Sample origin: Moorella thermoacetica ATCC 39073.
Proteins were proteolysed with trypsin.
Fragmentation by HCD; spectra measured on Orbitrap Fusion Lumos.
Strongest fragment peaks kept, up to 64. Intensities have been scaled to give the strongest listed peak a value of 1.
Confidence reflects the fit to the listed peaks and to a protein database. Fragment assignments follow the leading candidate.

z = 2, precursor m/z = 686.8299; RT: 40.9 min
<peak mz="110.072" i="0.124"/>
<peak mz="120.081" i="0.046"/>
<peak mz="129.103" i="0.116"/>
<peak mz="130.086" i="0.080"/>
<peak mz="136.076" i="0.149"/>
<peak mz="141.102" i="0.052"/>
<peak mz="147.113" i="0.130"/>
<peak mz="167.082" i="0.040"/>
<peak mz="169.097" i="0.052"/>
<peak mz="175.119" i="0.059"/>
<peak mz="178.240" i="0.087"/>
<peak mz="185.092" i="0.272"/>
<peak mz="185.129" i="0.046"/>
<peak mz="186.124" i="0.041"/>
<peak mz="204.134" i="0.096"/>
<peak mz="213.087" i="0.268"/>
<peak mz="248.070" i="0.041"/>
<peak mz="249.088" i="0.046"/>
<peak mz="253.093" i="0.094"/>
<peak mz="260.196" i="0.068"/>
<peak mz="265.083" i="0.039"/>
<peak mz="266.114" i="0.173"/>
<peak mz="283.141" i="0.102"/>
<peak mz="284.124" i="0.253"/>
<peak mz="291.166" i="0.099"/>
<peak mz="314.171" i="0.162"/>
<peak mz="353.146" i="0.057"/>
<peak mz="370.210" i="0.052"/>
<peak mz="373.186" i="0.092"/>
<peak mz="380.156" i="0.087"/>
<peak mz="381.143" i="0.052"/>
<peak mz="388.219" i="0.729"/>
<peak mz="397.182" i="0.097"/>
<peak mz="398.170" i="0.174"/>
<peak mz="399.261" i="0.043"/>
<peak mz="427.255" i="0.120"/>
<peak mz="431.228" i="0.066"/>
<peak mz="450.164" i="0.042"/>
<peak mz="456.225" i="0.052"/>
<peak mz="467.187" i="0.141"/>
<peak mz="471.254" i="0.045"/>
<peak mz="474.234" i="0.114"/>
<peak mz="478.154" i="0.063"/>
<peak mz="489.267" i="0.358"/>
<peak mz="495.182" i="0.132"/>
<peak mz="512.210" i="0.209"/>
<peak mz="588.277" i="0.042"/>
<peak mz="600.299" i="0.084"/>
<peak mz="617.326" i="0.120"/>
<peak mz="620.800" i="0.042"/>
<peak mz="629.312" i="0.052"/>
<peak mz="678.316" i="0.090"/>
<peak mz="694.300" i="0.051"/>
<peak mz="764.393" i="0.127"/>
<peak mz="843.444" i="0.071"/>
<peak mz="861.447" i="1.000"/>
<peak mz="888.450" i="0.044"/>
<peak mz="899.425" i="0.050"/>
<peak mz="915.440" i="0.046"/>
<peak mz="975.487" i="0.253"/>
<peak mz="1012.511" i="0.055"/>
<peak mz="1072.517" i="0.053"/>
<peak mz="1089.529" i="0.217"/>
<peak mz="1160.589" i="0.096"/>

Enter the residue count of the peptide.
13 residues.

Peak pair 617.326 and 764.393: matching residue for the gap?
The separation is 147.067, consistent with phenylalanine (F) at residue mass 147.068.

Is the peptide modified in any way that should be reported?
No, nothing to report.

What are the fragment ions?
{"imm(F)": 120.081, "y1-H2O": 129.103, "y1-NH3": 130.086, "internal-PA-CO": 141.102, "y1": 147.113, "internal-PA": 169.097, "a2": 185.092, "y2-H2O": 186.124, "y2": 204.134, "b2": 213.087, "b3-H2O": 266.114, "internal-PAN": 283.141, "b3": 284.124, "y3": 291.166, "y4-H2O": 370.210, "internal-PFQ": 373.186, "b4-H2O": 380.156, "b4-NH3": 381.143, "y4": 388.219, "internal-PANN": 397.182, "b4": 398.170, "y8^2": 431.228, "y5-H2O": 471.254, "internal-PFQT": 474.234, "y5": 489.267, "b5-NH3": 495.182, "b5": 512.210, "y6-NH3": 600.299, "y6": 617.326, "y12-NH3^2": 620.800, "y12^2": 629.312, "precursor-NH3^2": 678.316, "y7": 764.393, "y8-H2O": 843.444, "y8": 861.447, "y9": 975.487, "y10": 1089.529}

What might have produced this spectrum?
1. DPANNPFQTPSGK: 99%

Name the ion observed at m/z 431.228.
The peak at m/z 431.228 comes from y8^2, that is, the last 8 residues (PFQTPSGK), charge 2+.

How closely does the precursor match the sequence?
The m/z calculates to 686.8282, so the error is +2.4 ppm.